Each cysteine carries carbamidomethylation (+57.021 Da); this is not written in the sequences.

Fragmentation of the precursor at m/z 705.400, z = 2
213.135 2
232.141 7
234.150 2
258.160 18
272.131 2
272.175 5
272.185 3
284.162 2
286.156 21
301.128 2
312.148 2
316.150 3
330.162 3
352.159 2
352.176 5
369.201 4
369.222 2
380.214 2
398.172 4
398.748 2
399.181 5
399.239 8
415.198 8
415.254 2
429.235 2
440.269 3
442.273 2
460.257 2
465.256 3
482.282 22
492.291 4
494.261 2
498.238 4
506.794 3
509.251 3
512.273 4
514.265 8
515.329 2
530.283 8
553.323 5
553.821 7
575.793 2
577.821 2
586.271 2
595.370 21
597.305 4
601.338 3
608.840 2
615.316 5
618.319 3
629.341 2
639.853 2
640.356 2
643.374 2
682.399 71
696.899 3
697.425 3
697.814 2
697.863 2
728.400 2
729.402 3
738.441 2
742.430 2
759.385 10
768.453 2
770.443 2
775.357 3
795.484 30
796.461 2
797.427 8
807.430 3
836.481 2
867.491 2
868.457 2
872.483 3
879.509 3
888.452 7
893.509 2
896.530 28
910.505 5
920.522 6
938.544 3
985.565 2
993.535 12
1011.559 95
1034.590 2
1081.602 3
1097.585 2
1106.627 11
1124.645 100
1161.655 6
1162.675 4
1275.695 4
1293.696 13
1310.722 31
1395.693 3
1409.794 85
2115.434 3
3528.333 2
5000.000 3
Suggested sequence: VWIDTLSILHGR [very high]
Formula: C65H104N18O17
Calculated mass: 1408.7827 Da
Share of listed intensity explained: 76%
Cleavages seen: 10 of 11
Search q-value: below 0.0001
Precursor neutral mass: 1408.785 Da
What each peak is: y2 = 232.141, a2 = 258.160, b2 = 286.156, y3-NH3 = 352.176, y3 = 369.201, b3 = 399.239, internal WID = 415.198, internal TLSI = 415.254, y4-NH3 = 465.256, y4 = 482.282, b4 = 514.265, y10-H2O(2+) = 553.821, y5 = 595.370, b5-H2O = 597.305, b5 = 615.316, y6 = 682.399, b6 = 728.400, y7 = 795.484, b7-H2O = 797.427, y8-NH3 = 879.509, y8 = 896.530, b8-H2O = 910.505, y9-H2O = 993.535, y9 = 1011.559, y10-H2O = 1106.627, y10 = 1124.645, y11-NH3 = 1293.696, y11 = 1310.722, parent = 1409.794

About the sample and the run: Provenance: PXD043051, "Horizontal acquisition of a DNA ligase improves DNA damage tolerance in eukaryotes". Species: Adineta vaga. Recorded for this sample: material: whole animal soluble protein extract. Digestion enzyme: trypsin. Measured on timsTOF Pro.